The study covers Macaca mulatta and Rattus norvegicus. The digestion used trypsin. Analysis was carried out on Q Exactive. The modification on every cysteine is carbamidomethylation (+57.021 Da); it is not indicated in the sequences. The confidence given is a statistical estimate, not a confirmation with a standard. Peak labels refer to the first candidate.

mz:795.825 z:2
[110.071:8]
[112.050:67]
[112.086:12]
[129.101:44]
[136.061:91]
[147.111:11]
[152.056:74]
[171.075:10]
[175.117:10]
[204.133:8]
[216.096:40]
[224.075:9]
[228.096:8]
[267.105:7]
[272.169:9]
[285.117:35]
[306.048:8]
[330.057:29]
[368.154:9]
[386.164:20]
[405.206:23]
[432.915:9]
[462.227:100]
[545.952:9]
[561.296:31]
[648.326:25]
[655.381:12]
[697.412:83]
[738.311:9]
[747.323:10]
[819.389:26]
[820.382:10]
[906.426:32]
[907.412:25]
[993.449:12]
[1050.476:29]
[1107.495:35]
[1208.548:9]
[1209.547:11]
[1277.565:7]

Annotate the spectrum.
147.11: y1
204.13: y2
405.21: y5
462.23: y6
561.30: y7
648.33: y8
819.39: y10
906.43: y11
993.45: y12
1050.48: y13
1107.50: y14
1208.55: y15
216.10: b2
129.10: y1-H2O
1277.57: y16-H3PO4
285.12: b3-H3PO4
386.16: b4-H3PO4
1209.55: y15 isotope

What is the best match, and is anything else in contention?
{"TNS[+79.9663]TGGSSGNSVGGGSGK": "fairly confident, 95%"}

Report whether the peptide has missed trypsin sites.
None were missed.

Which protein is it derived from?
ELKS/Rab6-interacting/CAST family member 1 (Erc1, Q811U3, Rattus norvegicus), residues 35 to 52.

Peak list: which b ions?
b2.

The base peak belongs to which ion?
The peak at m/z 462.227 belongs to y6, i.e. the last 6 residues (GGGSGK), charge 1+.